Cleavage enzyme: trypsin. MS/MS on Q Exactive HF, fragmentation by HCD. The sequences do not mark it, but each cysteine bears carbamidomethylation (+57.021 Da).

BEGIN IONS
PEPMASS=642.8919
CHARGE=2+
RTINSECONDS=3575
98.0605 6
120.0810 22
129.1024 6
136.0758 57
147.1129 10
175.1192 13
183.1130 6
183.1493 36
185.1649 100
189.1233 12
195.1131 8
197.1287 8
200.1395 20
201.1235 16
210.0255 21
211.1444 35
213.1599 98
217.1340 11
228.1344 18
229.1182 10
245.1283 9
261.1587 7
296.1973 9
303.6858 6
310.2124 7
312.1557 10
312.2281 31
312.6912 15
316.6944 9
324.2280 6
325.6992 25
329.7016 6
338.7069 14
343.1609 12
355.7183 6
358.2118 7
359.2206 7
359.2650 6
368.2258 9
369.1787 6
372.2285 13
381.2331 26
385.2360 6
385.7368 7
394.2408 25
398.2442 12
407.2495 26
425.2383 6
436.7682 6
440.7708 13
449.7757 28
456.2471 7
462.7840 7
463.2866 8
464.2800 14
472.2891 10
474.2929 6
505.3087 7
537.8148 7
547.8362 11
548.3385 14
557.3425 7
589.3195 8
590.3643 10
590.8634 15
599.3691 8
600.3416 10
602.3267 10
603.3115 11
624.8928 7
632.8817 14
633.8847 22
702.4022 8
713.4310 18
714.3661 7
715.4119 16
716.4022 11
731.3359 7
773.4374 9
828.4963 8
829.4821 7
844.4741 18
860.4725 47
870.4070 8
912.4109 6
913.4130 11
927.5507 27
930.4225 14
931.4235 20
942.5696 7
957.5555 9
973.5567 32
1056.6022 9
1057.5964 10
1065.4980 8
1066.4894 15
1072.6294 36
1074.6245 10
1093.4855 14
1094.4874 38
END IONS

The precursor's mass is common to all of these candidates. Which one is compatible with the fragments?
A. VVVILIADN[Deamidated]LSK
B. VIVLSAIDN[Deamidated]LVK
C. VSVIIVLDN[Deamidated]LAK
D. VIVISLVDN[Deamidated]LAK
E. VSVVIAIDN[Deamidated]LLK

B
b and y ion matches: 1 for A, 11 for B, 2 for C, 7 for D and 1 for E.

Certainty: almost certain
Peak identities: 129.10 -> y1-H2O, 147.11 -> y1, 185.16 -> a2, 213.16 -> b2, 312.23 -> b3, 359.27 -> y3, 474.29 -> y4, 589.32 -> y5, 633.88 -> parent-H2O++, 702.40 -> y6, 773.44 -> y7, 860.47 -> y8, 973.56 -> y9, 1072.63 -> y10